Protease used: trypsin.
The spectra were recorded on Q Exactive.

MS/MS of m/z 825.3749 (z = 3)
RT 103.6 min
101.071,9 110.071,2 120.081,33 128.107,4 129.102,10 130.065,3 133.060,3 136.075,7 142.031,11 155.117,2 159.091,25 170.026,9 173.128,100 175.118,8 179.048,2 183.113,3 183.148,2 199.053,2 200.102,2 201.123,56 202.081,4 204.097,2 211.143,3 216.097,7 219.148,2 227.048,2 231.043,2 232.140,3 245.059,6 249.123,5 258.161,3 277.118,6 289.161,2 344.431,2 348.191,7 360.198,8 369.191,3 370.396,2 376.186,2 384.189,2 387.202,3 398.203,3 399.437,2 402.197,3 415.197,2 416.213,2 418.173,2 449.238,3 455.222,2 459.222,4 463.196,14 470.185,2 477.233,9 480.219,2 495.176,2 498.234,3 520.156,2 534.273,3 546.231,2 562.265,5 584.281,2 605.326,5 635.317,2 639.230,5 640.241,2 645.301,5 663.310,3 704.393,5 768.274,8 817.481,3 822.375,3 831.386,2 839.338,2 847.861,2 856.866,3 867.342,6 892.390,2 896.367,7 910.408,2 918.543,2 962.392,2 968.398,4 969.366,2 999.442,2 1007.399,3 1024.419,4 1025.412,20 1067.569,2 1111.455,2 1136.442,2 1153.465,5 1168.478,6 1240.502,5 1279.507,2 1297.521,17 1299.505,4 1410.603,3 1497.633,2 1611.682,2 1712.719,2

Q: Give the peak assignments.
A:
175.118	y1+ +R
232.140	y2+ +G
289.161	y3+ +G
360.198	y4+ +A
768.274	y5+ +C(+305.07)
867.342	y6+ +V
968.398	y7+ +T
1025.412	y8+ +G
1153.465	y9+ +Q
1240.502	y10+ +S
1297.521	y11+ +G
1410.603	y12+ +L
1497.633	y13+ +S
1611.682	y14+ +N
1712.719	y15+ +T
856.866	y15++
999.442	y17++ +WV
201.123	b2+ +TV
348.191	b3+ +F
477.233	b4+ +E
663.310	b5+ +W
1007.399	y8-H2O+
1136.442	y9-NH3+
1279.507	y11-H2O+
847.861	y15-H2O++
183.113	b2-H2O+
459.222	b4-H2O+
645.301	b5-H2O+
173.128	a2+
449.238	a4+
635.317	a5+
202.081	NS internal
216.097	TN internal
249.123	FE-CO internal
277.118	FE internal
369.191	WVT-H2O internal
376.186	VFE internal
387.202	WVT internal
402.197	VTNS internal
415.197	EWV internal
416.213	TNSL internal
463.196	FEW internal
562.265	VFEW internal
101.071	imm(Q)
120.081	imm(F)
159.091	imm(W)

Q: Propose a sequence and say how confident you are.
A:
1. TVFEWVTNSLGSQGTVC(+305.07)AGGR | strong